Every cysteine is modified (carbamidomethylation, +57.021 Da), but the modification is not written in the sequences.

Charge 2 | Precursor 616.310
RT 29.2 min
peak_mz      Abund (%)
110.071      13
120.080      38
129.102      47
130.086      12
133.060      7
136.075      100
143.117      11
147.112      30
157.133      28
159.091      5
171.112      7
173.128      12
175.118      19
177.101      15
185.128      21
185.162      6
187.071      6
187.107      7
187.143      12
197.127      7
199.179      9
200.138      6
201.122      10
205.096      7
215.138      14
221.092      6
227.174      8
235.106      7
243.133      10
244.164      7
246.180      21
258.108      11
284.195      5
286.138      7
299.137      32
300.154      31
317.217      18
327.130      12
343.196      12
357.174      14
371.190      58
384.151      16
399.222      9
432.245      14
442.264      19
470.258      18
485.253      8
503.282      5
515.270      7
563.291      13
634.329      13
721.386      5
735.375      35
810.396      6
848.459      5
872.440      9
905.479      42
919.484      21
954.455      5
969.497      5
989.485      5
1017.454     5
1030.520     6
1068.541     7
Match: YYGITAGPAYR
How sure: leaning
Other candidates: YYGLTAGPAYR (doubtful)
Precursor neutral mass: 1230.605 Da
Ion assignments (first sequence): 136.075 = imm. Y | 175.118 = y1 | 299.137 = a2 | 327.130 = b2 | 343.196 = int. GITA | 384.151 = b3 | 563.291 = y5 | 634.329 = y6 | 735.375 = y7 | 848.459 = y8 | 905.479 = y9 | 1068.541 = y10

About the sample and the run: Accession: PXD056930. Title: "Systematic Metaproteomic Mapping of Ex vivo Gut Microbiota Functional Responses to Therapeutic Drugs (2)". Peptides were produced with trypsin as the protease. Spectra were acquired by HCD fragmentation; the instrument was Orbitrap Exploris 480.